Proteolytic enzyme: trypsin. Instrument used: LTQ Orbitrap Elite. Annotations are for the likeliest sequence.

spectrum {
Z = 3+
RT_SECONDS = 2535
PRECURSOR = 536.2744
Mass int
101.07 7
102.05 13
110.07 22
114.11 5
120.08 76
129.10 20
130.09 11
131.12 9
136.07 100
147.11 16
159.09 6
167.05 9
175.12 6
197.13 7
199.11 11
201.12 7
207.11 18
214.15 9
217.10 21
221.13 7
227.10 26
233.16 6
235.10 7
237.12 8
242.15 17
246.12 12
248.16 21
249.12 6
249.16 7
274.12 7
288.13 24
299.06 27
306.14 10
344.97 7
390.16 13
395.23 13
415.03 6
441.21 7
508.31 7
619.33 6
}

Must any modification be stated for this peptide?
No, nothing to report.

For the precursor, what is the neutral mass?
The expression (m/z − 1.00728) × 3 evaluates to 1605.801 Da.

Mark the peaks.
147.11	y1 +K
248.16	y2 +T
395.23	y3 +F
508.31	y4 +L
235.10	b2 +FS
306.14	b3 +A
129.10	y1-H2O
130.09	y1-NH3
619.33	y5-NH3
217.10	b2-H2O
288.13	b3-H2O
207.11	a2
199.11	int PE-CO
214.15	int IQ-CO
221.13	int FT-CO
227.10	int PE
242.15	int IQ
249.12	int FT
390.16	int YPE
101.07	imm(Q)
102.05	imm(E)
120.08	imm(F)
136.07	imm(Y)

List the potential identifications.
FSAYPEYIQLFTK
Certainty: high, 99%

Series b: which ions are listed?
b2 and b3.

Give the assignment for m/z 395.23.
At m/z 395.23 the ion is y3, which denotes the last 3 residues (FTK), charge 1+.

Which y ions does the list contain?
y1, y2, y3 and y4.